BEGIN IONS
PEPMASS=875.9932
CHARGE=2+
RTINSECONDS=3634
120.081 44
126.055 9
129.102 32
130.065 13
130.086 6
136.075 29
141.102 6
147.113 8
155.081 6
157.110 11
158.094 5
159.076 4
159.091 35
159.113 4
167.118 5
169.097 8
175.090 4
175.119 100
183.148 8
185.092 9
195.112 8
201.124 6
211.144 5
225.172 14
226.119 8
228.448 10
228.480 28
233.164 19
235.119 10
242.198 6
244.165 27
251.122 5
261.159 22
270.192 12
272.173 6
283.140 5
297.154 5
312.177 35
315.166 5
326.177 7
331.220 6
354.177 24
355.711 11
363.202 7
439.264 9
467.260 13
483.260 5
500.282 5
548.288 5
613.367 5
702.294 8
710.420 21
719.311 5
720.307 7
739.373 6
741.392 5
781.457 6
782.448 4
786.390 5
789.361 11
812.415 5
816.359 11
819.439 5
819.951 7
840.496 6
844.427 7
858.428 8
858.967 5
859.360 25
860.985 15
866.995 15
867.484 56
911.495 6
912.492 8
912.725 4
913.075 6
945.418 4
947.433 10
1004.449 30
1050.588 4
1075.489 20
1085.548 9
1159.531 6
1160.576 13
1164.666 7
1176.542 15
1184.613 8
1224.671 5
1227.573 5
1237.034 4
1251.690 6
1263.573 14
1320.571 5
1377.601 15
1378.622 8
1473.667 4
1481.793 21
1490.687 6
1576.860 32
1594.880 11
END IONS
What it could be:
1. RIPSIVSSPLNSPLDR (prob. 99%)
Molecular formula: C76H131N23O24
Monoisotopic mass: 1749.9737 Da
Mass error: -1.1 ppm
Matched intensity: 28%
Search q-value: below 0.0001
From protein: Nuclear pore complex protein Nup153 (NUP153, P49790)
Protein's organism: Homo sapiens
Fragment annotation:
m/z 175.119: y1
m/z 500.282: y4
m/z 911.495: y8
m/z 1085.548: y10
m/z 1184.613: y11
m/z 1481.793: y14
m/z 741.392: y14^2
m/z 1594.880: y15
m/z 270.192: b2
m/z 840.496: b8
m/z 1164.666: b11
m/z 1251.690: b12
m/z 1576.860: b15
m/z 157.110: y1-H2O
m/z 158.094: y1-NH3
m/z 483.260: y4-NH3
m/z 242.198: a2
m/z 866.995: p-H2O^2
m/z 867.484: p-NH3^2
m/z 297.154: int LNS-H2O
m/z 315.166: int LNS

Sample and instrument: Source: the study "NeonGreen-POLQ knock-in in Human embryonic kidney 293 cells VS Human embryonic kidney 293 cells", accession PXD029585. The specimen is from Homo sapiens. The sample: strain: HEK-293T; material: nuclear extract; extract: mNeonGreen-Trap immunoprecipitation. Enzymatic digestion was performed using trypsin. Acquired on Orbitrap Exploris 480 with HCD.